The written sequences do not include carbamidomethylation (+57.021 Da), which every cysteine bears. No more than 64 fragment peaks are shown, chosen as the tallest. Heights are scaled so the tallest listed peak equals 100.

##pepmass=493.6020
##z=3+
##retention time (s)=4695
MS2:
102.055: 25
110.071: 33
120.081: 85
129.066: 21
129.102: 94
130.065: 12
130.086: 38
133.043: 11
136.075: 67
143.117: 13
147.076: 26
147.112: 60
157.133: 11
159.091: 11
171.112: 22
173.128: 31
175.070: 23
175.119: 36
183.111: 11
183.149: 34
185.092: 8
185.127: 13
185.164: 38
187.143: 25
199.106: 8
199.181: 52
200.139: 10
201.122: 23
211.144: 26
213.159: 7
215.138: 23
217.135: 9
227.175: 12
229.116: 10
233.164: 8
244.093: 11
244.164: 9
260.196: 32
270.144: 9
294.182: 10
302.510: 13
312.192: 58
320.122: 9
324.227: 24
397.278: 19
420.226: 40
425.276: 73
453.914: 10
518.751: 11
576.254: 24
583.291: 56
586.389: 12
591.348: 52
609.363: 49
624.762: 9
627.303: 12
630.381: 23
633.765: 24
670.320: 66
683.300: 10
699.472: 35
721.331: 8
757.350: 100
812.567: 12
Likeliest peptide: TPLLPSLSSYCLK - 99%
Modified residues: only the fixed ones
Formula: C67H111N15O20S
Precursor mass error: -0.6 ppm
Matched intensity: 65%
Backbone bonds with an ion: 10 of 12
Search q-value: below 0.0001
Stretches of unproven order: T1-P2, P5-S6
Fragment annotation: y1-H2O (129.102) | y1-NH3 (130.086) | imm C(cam) (133.043) | imm Y (136.075) | internal SS-CO (147.076) | y1 (147.112) | a2 (171.112) | internal SL-CO (173.128) | internal SS (175.070) | internal SL-H2O (183.111) | internal PL-CO (183.149) | internal PS (185.092) | b2 (199.106) | internal LL-CO (199.181) | internal SL (201.122) | internal PL (211.144) | internal LL (227.175) | y2 (260.196) | b3-H2O (294.182) | b3 (312.192) | internal PLL (324.227) | a4 (397.278) | y3 (420.226) | b4 (425.276) | y9-H2O^2 (518.751) | y4 (583.291) | b6-H2O (591.348) | b6 (609.363) | y5 (670.320) | y6 (757.350)

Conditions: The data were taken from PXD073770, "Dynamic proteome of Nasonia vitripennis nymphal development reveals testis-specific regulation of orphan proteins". Biological source: Nasonia vitripennis. Protein digestion was performed with trypsin. The experiment used Q Exactive HF as its mass spectrometer.